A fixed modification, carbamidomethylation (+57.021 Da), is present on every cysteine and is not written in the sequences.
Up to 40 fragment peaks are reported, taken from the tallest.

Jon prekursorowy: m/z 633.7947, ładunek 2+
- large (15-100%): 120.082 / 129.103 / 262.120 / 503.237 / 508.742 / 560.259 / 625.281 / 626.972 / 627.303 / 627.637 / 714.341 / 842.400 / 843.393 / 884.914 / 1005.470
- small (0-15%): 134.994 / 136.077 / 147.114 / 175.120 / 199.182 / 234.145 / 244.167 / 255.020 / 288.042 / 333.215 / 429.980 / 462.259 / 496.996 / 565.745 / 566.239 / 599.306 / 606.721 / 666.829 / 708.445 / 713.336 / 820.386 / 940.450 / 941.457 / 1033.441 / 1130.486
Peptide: FNYNEHEVSK
Confidence: 0.99
Modified residues: none; Molecular formula: C56H79N15O19; Cleavages seen: 7 of 9; Source protein: Pre-mRNA-processing factor 39 (PRPF39, Q86UA1); Protein's organism: Homo sapiens; Measured neutral mass: 1265.575 Da
Peak identities: y1 +K at 147.114 | y2 +S at 234.145 | y3 +V at 333.215 | y4 +E at 462.259 | y7 +NEH at 842.400 | y8 +Y at 1005.470 | y8²⁺ at 503.237 | y9²⁺ +N at 560.259 | b2 +FN at 262.120 | b8 at 1033.441 | y1-H2O at 129.103 | precursor-NH3²⁺ at 625.281 | Imm-F at 120.082 | Imm-Y at 136.077

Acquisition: Sample from Homo sapiens. Fragmentation technique: HCD.